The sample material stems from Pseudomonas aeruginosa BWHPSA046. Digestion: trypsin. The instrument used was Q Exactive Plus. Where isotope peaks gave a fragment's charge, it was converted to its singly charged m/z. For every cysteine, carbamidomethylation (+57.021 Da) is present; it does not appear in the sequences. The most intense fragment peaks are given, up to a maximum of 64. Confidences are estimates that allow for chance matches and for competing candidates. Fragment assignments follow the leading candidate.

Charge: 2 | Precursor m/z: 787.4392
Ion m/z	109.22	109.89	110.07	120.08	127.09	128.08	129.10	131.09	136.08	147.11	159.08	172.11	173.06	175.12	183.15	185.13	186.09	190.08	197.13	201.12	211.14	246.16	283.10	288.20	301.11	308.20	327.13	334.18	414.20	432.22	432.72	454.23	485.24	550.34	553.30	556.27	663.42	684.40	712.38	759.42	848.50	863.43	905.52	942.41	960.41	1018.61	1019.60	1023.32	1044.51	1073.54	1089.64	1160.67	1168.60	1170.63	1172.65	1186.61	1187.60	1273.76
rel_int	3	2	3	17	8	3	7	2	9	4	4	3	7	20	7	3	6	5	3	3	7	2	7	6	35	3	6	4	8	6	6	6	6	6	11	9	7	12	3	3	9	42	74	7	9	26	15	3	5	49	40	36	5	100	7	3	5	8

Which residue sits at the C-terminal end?
It is arginine (R).

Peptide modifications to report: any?
No.

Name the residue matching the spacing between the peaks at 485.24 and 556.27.
The observed gap, 71.03, agrees with the residue mass of alanine (A), 71.04.

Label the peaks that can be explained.
175.12 (y1) | 288.20 (y2) | 550.34 (y4) | 663.42 (y5) | 848.50 (y7) | 905.52 (y8) | 1018.61 (y9) | 1089.64 (y10) | 1160.67 (y11) | 1273.76 (y12) | 173.06 (b2) | 301.11 (b3) | 414.20 (b4) | 485.24 (b5) | 556.27 (b6) | 1187.60 (b12) | 283.10 (b3-H2O) | 185.13 (internal LA) | 186.09 (internal GQ) | 136.08 (Y immonium)

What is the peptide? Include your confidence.
#1 DGQLAALGNALYVLR 0.99

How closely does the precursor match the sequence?
That is an error of +0.9 ppm, since the calculated m/z is 787.4385.

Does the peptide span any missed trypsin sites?
Zero missed sites.